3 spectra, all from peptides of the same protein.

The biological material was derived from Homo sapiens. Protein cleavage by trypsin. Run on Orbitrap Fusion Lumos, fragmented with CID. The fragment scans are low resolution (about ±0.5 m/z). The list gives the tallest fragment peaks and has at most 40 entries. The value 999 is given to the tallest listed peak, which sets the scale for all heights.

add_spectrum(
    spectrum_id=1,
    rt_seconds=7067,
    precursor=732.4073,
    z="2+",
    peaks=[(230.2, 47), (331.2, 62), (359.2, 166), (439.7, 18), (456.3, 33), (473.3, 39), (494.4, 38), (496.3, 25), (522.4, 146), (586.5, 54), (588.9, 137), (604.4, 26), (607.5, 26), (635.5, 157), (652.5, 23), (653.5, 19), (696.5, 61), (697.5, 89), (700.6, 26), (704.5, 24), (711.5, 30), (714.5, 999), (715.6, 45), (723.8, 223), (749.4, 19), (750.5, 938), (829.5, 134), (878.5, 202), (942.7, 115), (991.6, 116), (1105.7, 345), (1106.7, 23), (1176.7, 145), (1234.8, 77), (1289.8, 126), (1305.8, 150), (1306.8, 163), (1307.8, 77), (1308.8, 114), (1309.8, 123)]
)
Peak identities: 473.3: y4 | 586.5: y5 +L | 714.5: y6 +Q | 829.5: y7 +D | 942.7: y8 +L | 1105.7: y9 +Y | 522.4: b2 +[+229.1629]-EY | 635.5: b3 +L | 750.5: b4 +D | 878.5: b5 +Q | 991.6: b6 +L | 1176.7: b8 +NA | 1289.8: b9 +L | 456.3: y4-NH3 | 696.5: y6-H2O | 697.5: y6-NH3 | 331.2: a1 | 494.4: a2 | 607.5: a3 | 359.2: y3 or b1 | 723.8: precursor-H2O 2+ | 715.6: y6 13C | 1106.7: y9 13C
Top hit: [+229.1629]-EYLDQLNALR (99%)

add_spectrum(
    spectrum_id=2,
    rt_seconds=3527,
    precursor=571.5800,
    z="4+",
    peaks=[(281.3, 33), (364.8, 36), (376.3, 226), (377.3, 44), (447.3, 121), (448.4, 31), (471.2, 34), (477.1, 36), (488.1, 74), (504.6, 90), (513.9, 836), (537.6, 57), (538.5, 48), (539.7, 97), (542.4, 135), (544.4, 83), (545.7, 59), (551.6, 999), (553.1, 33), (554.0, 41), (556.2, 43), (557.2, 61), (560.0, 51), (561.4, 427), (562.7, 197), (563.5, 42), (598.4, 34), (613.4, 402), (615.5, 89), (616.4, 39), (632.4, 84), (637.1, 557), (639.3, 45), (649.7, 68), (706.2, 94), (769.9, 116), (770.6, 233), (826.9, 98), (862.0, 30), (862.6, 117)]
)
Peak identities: 376.3: y1 +K[+229.1629] | 447.3: y2 +A | 561.4: y3 +N | 281.3: y3 2+ | 632.4: y4 +A | 562.7: y14 3+ | 598.4: b4 | 706.2: b12 2+ | 769.9: b13 2+ +Q | 513.9: b13 3+ | 826.9: b14 2+ +L | 551.6: b14 3+ | 862.0: b15 2+ +A | 613.4: b16 3+ +N | 637.1: b17 3+ +A | 544.4: y3-NH3 | 615.5: y4-NH3 | 377.3: y1 13C | 448.4: y2 13C | 616.4: y4-NH3 13C
Top hit: [+229.1629]-APAEGPSHHLALQLANAK[+229.1629] (99%)

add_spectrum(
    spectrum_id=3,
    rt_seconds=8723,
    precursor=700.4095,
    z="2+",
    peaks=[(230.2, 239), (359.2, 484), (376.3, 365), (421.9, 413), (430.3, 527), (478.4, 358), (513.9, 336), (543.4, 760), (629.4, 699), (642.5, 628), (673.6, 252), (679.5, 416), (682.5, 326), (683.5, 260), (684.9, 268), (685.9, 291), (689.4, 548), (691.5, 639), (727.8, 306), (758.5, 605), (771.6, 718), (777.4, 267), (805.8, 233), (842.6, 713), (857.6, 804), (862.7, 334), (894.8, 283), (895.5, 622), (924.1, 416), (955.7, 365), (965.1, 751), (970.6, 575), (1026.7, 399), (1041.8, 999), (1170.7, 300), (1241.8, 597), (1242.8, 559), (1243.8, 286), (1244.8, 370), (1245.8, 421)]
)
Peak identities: 629.4: y7 | 758.5: y8 +E | 857.6: y9 +V | 970.6: y10 +L | 1041.8: y11 +A | 359.2: b1 +[+229.1629]-E | 430.3: b2 +A | 543.4: b3 +L | 642.5: b4 +V | 771.6: b5 +E | 842.6: b6 +A | 955.7: b7 +L | 1026.7: b8 +A | 691.5: precursor-H2O 2+
Top hit: [+229.1629]-EALVEALAAAGR (99%)

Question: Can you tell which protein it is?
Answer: Coiled-coil domain-containing protein 88B (CCDC88B, A6NC98).

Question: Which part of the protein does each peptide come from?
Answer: APAEGPSHHLALQLANAK (247-264), EALVEALAAAGR (812-823), EYLDQLNALR (1276-1285).

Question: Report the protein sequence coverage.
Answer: 3% of the sequence (40 out of 1476 residues).